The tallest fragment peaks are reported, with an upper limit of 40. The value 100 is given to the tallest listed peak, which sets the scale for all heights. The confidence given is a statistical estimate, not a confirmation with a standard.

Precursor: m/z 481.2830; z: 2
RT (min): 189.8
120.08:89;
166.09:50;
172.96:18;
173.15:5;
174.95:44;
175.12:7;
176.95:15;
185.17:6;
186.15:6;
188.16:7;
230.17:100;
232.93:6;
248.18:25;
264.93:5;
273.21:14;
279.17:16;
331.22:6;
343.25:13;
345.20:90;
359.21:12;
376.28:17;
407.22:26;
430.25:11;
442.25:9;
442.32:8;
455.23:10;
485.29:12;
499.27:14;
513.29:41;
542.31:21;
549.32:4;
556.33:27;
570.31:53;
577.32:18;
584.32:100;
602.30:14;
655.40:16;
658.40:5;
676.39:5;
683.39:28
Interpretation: (tmt)-DPAAVLF [0.99]
PTMs: a TMT 6/10/11-plex tag on the N-terminus
Elemental formula: C43[13C]4H73N8[15N]O12
Calculated mass: 960.5483 Da
Error: +3.2 ppm
Intensity explained: 59%
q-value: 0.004
Protein match: Multifunctional fusion protein (rbcS, Q4G3F3)
Location: 60-66
Neutral mass: 960.551 Da
Cleavage: one end was not made by the enzyme
Peaks accounted for:
230.17  intact tag
584.32  b4
345.20  b1
120.08  immonium F
166.09  y1
513.29  b3
683.39  b5
556.33  a4
655.40  a5
279.17  y2
485.29  a3
442.25  b2

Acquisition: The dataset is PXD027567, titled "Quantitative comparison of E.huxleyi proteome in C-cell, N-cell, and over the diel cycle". Biological source: Emiliania huxleyi. Digestion enzyme: trypsin. Instrument used: Q Exactive HF. Fragmentation used: HCD.